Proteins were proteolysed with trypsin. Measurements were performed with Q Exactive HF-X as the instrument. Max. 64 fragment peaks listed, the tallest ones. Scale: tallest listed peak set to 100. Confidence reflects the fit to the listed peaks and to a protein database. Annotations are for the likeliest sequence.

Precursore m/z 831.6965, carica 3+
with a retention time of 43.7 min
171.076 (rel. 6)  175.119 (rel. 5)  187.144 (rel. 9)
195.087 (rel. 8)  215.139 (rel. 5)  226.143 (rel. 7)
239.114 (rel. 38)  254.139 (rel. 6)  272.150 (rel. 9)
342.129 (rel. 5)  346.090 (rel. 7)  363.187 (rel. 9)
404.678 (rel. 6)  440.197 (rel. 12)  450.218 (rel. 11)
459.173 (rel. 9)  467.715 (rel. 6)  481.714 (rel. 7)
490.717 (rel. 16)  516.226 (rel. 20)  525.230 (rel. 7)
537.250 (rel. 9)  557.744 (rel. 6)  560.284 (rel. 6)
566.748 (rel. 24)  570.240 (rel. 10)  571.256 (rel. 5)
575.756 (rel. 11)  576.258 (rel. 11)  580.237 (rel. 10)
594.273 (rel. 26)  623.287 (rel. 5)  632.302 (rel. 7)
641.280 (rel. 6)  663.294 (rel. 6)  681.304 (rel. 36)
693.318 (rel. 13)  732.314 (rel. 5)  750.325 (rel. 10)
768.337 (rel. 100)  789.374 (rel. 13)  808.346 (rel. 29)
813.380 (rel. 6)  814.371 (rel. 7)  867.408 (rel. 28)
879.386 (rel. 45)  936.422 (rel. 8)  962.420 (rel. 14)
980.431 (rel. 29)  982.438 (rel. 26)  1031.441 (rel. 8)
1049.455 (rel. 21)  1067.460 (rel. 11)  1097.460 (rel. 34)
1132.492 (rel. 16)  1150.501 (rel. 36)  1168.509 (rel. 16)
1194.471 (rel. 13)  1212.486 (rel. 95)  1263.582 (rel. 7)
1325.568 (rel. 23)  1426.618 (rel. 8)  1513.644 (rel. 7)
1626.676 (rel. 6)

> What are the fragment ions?
363.187 -> y3 | 450.218 -> y4 | 537.250 -> y5 | 594.273 -> y6 | 681.304 -> y7 | 768.337 -> y8 | 867.408 -> y9 | 982.438 -> y10 | 1097.460 -> y11 | 1212.486 -> y12 | 1325.568 -> y13 | 663.294 -> y13^2+ | 1426.618 -> y14 | 1513.644 -> y15 | 239.114 -> b2 | 580.237 -> b5 | 693.318 -> b6 | 808.346 -> b7 | 404.678 -> b7^2+ | 879.386 -> b8 | 440.197 -> b8^2+ | 980.431 -> b9 | 490.717 -> b9^2+ | 1067.460 -> b10 | 1168.509 -> b11 | 1626.676 -> b15 | 576.258 -> y6-H2O | 750.325 -> y8-H2O | 1194.471 -> y12-H2O | 962.420 -> b9-H2O | 481.714 -> b9-H2O^2+ | 1049.455 -> b10-H2O | 525.230 -> b10-H2O^2+ | 1150.501 -> b11-H2O | 575.756 -> b11-H2O^2+ | 1263.582 -> b12-H2O | 632.302 -> b12-H2O^2+ | 187.144 -> internal TI-CO | 215.139 -> internal TI | 342.129 -> internal PED | 346.090 -> internal DDD | 459.173 -> internal IDDD | 570.240 -> internal PEDIN(deam) | 641.280 -> internal PEDIN(deam)A

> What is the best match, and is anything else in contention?
THPEDIN(deam)ATSTIDDDVSSGSSSEK - confident, 99%